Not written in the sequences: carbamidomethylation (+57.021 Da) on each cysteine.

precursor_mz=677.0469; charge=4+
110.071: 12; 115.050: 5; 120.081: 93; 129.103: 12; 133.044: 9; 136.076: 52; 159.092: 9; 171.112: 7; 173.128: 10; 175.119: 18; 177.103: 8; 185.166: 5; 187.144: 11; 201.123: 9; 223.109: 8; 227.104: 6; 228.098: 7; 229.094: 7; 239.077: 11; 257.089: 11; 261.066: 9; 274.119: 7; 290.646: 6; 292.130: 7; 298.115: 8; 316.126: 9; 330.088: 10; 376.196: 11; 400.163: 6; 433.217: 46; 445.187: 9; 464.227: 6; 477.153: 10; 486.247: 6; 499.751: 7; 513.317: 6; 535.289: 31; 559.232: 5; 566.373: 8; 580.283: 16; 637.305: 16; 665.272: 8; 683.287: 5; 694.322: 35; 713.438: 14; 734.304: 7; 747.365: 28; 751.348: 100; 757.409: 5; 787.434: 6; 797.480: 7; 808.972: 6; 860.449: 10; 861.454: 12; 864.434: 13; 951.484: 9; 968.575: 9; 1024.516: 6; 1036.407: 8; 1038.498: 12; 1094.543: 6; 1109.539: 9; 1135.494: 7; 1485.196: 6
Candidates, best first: {"GGGGSFGYSYGGGSGGGFSASSLGGGFGGGSR": "good"}
Molecular formula: C115H161N35O42
Calculated mass: 2704.1538 Da
Organism: Homo sapiens
Precursor neutral mass: 2704.158 Da
Order not shown by the fragments: F6-Y8, S9-S19, G29-S31
Labelled peaks: b2 = 115.050; F immonium = 120.081; Y immonium = 136.076; int LG = 171.112; int SL-CO = 173.128; y1 = 175.119; int SL = 201.123; b4 = 229.094; int GSF-H2O = 274.119; y6 2+ = 290.646; int GSF = 292.130; b5-H2O = 298.115; b5 = 316.126; y4 = 376.196; y5 = 433.217; b6-H2O = 445.187; y6 = 580.283; y7 = 637.305; b8-H2O = 665.272; b8 = 683.287; y8 = 694.322; y9 = 751.348; y10 = 864.434; y12 = 1038.498; y13 = 1109.539

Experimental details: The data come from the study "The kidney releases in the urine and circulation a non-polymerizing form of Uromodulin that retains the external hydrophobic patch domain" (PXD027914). This one is from Homo sapiens. The sample: material: urine; method: Orbitrap Exploris 480, FAIMS 3 compensation voltages, 180 min gradient. Digestion protease: trypsin. Acquired with HCD fragmentation.